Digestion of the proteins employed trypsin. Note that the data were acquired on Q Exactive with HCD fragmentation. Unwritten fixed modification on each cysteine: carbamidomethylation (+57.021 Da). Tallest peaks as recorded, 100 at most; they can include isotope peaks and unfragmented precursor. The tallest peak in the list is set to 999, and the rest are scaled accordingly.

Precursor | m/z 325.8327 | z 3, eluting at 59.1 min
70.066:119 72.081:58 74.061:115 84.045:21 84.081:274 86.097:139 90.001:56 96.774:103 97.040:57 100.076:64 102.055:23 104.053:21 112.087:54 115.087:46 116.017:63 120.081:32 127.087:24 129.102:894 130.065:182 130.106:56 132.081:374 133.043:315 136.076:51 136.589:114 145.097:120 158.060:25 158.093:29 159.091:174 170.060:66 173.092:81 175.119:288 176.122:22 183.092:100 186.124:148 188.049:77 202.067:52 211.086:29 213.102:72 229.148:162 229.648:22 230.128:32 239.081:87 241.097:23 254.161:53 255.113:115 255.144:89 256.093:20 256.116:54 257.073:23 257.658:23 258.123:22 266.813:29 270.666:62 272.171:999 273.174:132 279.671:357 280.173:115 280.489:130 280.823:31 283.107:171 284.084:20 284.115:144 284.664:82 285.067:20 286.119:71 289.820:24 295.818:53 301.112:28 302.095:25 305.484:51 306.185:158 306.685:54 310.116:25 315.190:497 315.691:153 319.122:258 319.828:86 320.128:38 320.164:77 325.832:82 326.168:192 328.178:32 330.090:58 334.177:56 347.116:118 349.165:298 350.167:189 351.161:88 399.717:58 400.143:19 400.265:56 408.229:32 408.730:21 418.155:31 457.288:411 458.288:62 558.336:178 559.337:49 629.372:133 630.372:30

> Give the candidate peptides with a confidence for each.
CWATGKPR, 99%

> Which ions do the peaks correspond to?
175.119 y1, 272.171 y2, 136.589 y2++, 400.265 y3, 457.288 y4, 229.148 y4++, 558.336 y5, 279.671 y5++, 629.372 y6, 315.190 y6++, 408.229 y7++, 347.116 b2, 418.155 b3, 158.093 y1-NH3, 254.161 y2-H2O, 255.144 y2-NH3, 270.666 y5-H2O++, 306.185 y6-H2O++, 399.717 y7-NH3++, 400.143 b3-H2O, 133.043 a1, 319.122 a2, 319.828 p-H2O+++, 325.832 p+++, 145.097 AT-CO internal, 173.092 AT internal, 186.124 GK internal, 230.128 WA-CO internal, 258.123 WA internal, 70.066 P immonium, 74.061 T immonium, 84.081 K-NH3 immonium, 112.087 R-NH3 immonium, 159.091 W immonium, 176.122 y1 M+1, 229.648 y4++ M+1, 273.174 y2 M+1, 280.173 y5++ M+1, 306.685 y6-H2O++ M+1, 315.691 y6++ M+1, 320.128 a2 M+1, 320.164 p-H2O+++ M+1, 408.730 y7++ M+1, 458.288 y4 M+1, 559.337 y5 M+1, 630.372 y6 M+1

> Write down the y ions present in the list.
y1, y2, y3, y4, y5, y6 and y7.

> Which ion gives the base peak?
m/z 272.171 is identified as y2, representing the last 2 residues (PR), charge 1+.